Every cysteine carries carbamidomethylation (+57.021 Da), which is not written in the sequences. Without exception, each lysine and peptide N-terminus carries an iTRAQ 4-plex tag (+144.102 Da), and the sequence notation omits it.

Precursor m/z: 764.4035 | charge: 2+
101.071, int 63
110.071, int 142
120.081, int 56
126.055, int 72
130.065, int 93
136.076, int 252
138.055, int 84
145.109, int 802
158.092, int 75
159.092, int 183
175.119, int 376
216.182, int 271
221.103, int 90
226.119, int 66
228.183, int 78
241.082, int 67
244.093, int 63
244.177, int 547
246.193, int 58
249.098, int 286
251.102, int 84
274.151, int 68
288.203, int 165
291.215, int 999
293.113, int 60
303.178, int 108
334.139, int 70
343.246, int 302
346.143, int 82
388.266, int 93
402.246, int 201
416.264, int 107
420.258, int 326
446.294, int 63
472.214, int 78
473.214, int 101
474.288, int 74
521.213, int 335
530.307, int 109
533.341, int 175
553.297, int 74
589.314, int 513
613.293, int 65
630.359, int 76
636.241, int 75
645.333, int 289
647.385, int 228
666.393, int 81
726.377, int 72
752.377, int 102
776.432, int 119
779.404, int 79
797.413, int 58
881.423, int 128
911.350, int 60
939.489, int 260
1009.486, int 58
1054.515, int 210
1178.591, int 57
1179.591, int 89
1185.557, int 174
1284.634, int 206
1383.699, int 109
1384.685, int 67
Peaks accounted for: 291.22 -> y1; 420.26 -> y2; 533.34 -> y3; 647.39 -> y4; 776.43 -> y5; 939.49 -> y6; 1054.52 -> y7; 1185.56 -> y8; 1284.63 -> y9; 244.18 -> b1; 343.25 -> b2; 474.29 -> b3; 589.31 -> b4; 752.38 -> b5; 881.42 -> b6; 402.25 -> y2-H2O; 630.36 -> y4-NH3; 216.18 -> a1; 446.29 -> a3; 244.09 -> internal EN; 293.11 -> internal YE; 346.14 -> internal VMD; 136.08 -> imm(Y); 145.11 -> whole tag
Best hit: VVMDYENLEK
Conf.: 99%
Mods: only the fixed ones
Elemental formula: C62[13C]6H110N14[15N]2O21S
Precursor mass error: +2.0 ppm
Bonds covered: 9 of 9
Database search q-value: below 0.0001
Measured neutral mass: 1526.792 Da
Order not fixed by the main ion series: none

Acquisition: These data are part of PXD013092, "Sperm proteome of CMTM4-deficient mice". Taxon: Mus musculus. Experimental condition: material: sperm; itraq mix: Cmtm4 knockout and wild type. Protein digestion was performed with trypsin. Instrument = Q Exactive.